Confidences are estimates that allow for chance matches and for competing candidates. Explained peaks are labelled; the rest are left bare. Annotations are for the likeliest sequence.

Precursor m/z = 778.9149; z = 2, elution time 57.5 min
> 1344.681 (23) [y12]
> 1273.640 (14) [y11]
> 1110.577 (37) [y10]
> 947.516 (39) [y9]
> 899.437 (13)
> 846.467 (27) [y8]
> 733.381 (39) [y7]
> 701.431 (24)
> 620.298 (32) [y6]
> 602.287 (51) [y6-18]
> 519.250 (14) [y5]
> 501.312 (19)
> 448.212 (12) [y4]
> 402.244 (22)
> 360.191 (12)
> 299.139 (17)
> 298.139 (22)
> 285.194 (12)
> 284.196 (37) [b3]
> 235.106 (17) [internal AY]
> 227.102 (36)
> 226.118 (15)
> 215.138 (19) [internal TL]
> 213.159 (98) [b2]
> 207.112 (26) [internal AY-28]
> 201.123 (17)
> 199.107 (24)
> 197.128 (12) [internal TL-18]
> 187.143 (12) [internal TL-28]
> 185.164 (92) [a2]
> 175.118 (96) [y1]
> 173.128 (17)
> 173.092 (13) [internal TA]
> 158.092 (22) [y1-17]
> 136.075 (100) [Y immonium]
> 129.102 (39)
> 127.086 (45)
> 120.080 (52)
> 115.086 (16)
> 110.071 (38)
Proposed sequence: LVAYYTLITASGQ(deam)R
P(correct): 85%
Not ruled out: something else 15%
Molecular formula: C71H113N17O22 | Calculated monoisotopic mass: 1555.8246 Da | Precursor error: -6.0 ppm | Bonds covered: 10 of 13 | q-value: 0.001 | Protein match: Complement C3 (C3, A0A6I9IV73) | Order not fixed by the main ion series: L1-V2, S11-Q13

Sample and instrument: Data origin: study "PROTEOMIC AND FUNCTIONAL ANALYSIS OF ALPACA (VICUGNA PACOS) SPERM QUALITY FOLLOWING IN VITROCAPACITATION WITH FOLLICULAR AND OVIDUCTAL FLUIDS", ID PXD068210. The material is from Vicugna pacos. Enzyme: trypsin. Run on Q Exactive, fragmented with HCD.